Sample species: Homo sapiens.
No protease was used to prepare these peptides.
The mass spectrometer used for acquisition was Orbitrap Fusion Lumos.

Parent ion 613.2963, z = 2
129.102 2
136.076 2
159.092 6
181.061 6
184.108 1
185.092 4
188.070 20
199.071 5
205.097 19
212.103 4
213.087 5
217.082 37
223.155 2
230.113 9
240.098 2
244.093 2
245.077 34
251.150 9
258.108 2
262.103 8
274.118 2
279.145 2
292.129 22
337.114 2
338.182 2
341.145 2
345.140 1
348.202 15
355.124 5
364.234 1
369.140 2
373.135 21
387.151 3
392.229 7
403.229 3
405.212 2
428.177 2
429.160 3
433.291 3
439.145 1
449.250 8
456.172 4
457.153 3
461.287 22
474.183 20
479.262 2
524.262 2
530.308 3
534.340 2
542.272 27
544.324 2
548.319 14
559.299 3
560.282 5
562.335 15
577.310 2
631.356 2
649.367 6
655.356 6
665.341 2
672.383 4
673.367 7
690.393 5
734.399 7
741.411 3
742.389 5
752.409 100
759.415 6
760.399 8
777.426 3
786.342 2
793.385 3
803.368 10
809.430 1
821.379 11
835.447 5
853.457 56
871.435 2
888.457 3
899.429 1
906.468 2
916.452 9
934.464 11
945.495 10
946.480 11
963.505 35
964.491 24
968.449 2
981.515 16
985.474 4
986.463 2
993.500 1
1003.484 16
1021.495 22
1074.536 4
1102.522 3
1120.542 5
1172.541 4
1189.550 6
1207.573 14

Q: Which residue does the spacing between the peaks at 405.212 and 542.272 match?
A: Measured gap 137.060 versus residue mass 137.059: a match to histidine (H).

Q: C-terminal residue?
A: Residue: tryptophan (W).

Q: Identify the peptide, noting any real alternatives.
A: DEQTPIHISW [99%]

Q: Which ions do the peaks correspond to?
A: {"y1": 205.097, "y2": 292.129, "y3": 405.212, "y4": 542.272, "y5": 655.356, "y6": 752.409, "y7": 853.457, "y8": 981.515, "b2": 245.077, "b3": 373.135, "b4": 474.183, "b7": 821.379, "b8": 934.464, "b9": 1021.495, "y2-18": 274.118, "y4-18": 524.262, "y6-18": 734.399, "y7-18": 835.447, "y8-18": 963.505, "y8-17": 964.491, "b3-18": 355.124, "b4-18": 456.172, "b4-17": 457.153, "b7-18": 803.368, "b8-18": 916.452, "b9-18": 1003.484, "a2": 217.082, "a3": 345.140, "a7": 793.385, "a8": 906.468, "a9": 993.500, "internal QT-18": 212.103, "internal IH-28": 223.155, "internal QT": 230.113, "internal EQ-18": 240.098, "internal IH": 251.150, "internal EQ": 258.108, "internal HIS": 338.182, "internal PIH": 348.202, "internal IHI": 364.234, "internal TPIH": 449.250, "internal PIHI": 461.287, "internal PIHIS": 548.319, "imm(W)": 159.092}

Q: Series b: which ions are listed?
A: b2, b3, b4, b7, b8 and b9.